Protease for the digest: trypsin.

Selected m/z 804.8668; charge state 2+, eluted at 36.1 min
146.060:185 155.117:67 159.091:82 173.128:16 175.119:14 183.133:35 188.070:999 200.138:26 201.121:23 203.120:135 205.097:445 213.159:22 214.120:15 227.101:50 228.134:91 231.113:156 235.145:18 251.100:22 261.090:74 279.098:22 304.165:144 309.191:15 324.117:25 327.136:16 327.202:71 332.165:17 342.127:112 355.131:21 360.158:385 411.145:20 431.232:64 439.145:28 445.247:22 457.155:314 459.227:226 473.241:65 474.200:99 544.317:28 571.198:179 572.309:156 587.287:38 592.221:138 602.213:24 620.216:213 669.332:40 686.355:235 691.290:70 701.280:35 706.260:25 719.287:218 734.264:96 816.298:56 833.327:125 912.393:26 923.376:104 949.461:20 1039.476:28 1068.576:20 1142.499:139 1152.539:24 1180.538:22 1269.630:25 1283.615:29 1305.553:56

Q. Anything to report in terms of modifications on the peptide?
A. The answer is no.

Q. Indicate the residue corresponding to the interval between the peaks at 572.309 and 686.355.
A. Gap of 114.046 observed, consistent with residue mass 114.043 for asparagine (N).

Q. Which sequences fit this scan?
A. VMEVINPEDDYVW 0.99

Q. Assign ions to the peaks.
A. 159.091 imm(W); 203.120 a_2; 205.097 y_1; 231.113 b_2; 304.165 y_2; 324.117 int. PED-H2O; 327.202 int. VIN; 332.165 a_3; 342.127 int. PED; 360.158 b_3; 431.232 a_4; 457.155 int. PEDD; 459.227 b_4; 473.241 int. MEVI; 544.317 a_5; 572.309 b_5; 620.216 int. PEDDY; 669.332 b_6-NH3; 686.355 b_6; 719.287 int. PEDDYV; 923.376 y_7; 1142.499 b_10; 1305.553 b_11

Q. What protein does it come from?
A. Probable alpha,alpha-trehalose-phosphate synthase [UDP-forming] 8 (TPS8, Q0WUI9), residues 189 to 201; number of other genes with the same peptide: 3.

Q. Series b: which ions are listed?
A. b2, b3, b4, b5, b6, b10 and b11.